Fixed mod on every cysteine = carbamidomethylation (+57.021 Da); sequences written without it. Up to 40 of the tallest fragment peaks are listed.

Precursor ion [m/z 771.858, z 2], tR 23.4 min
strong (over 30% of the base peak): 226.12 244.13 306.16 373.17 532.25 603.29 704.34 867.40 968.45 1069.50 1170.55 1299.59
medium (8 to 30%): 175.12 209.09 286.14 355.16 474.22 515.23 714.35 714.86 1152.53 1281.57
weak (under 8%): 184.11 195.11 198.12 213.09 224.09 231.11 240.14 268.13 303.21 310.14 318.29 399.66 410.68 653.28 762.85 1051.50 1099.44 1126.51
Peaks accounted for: y1 = 175.12, y2 = 306.16, y4 = 532.25, y5 = 603.29, y6 = 704.34, y7 = 867.40, y8 = 968.45, y9 = 1069.50, y10 = 1170.55, y11 = 1299.59, y12^2 = 714.35, b2 = 244.13, b3 = 373.17, b4 = 474.22, y4-17 = 515.23, y9-18 = 1051.50, y10-18 = 1152.53, y11-18 = 1281.57, b2-18 = 226.12, b3-18 = 355.16, precursor-18^2 = 762.85
Peptide call: DKETTTYTAPEMR (prob. 99%)
PTMs: none; Calculated mass: 1541.7032 Da; Bond coverage: 11 of 12; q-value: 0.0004; Protein: Hypothetical lipoprotein (Fjoh_0823, A5FLQ8); Protein positions: 211-223; Organism: Flavobacterium johnsoniae; Peptide ends: one end was not made by the enzyme; Stretches of unproven order: P10-E11

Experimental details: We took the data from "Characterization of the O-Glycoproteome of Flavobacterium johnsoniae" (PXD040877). Organism: Flavobacterium johnsoniae UW101. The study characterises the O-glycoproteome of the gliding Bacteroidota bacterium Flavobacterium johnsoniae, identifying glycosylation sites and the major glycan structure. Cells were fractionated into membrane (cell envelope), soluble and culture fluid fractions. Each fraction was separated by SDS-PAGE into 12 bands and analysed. Recorded for this sample: strain: UW101; extract: SDS-PAGE gel bands, trypsin digest. The digest was prepared with trypsin. Measured on Orbitrap Fusion Lumos.